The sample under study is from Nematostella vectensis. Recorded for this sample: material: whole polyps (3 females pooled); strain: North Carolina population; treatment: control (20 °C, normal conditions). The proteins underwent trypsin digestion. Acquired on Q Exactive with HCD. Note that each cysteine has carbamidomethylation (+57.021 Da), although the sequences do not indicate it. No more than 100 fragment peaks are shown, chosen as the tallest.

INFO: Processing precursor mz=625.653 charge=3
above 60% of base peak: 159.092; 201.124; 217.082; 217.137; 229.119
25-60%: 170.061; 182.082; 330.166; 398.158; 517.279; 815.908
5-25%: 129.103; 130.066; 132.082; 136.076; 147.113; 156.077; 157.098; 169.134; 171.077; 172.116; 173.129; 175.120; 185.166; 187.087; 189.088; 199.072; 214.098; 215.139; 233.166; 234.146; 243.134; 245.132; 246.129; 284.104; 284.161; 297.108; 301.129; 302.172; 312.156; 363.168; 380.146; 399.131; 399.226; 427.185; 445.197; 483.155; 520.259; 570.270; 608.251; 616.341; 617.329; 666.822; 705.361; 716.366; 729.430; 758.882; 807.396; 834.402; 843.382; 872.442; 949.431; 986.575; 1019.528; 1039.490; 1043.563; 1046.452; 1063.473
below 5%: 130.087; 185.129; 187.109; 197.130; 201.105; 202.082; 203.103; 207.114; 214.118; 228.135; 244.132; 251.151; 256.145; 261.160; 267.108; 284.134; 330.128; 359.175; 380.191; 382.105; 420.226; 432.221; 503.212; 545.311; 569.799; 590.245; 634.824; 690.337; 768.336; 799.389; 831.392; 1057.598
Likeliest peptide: MLNSENEAEKIALQER
Posterior probability: 99%
Modifications: none; Theoretical neutral mass: 1873.9204 Da; Intensity explained: 15%; Backbone bonds with an ion: 10 of 15; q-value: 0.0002; Protein match: CEP250 coiled coil domain-containing protein (NEMVEDRAFT_v1g165346, A7S1K9); Measured neutral mass: 1873.937 Da; Order not shown by the fragments: S4-E7, E9-K10, Q14-E15
Fragment matches: a2 = 217.137; y14^2+ = 815.908; b2 = 245.132; y5 = 616.341; y1 = 175.120; y13^2+ = 758.882; y14-NH3^2+ = 807.396; y6 = 729.430; y15^2+ = 872.442; y8 = 986.575; y4 = 545.311; y3 = 432.221; y9 = 1057.598; b3 = 359.175